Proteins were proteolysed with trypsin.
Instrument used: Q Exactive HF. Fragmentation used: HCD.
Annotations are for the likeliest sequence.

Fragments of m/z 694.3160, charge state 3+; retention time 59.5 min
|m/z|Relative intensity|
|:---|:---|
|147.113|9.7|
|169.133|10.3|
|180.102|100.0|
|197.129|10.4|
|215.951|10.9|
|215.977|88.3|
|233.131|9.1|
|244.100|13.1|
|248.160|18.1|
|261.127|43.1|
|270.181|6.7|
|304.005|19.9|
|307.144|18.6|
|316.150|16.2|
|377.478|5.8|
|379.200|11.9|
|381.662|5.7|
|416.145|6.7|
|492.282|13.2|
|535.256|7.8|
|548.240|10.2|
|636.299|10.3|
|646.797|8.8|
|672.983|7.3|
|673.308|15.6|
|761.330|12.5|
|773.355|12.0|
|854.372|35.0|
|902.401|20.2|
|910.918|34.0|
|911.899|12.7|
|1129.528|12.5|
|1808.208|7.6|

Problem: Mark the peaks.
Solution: {"y1": 147.113, "y2": 307.144, "y4": 535.256, "y5": 636.299, "y6": 773.355, "y7": 902.401, "y9": 1129.528, "y10++": 646.797, "y12++": 761.330, "y14++": 854.372, "y15++": 910.918, "b2": 261.127, "b2-CH4SO": 197.129, "a2": 233.131, "p-CH4SO+++": 672.983}

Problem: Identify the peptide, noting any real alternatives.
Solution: {"LM[Oxidation]LGENDYNIEHTVEC[Carbamidomethyl]K": 0.99}

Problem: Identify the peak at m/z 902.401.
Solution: That peak, m/z 902.401, is y7: the last 7 residues (EHTVECK), charge 1+.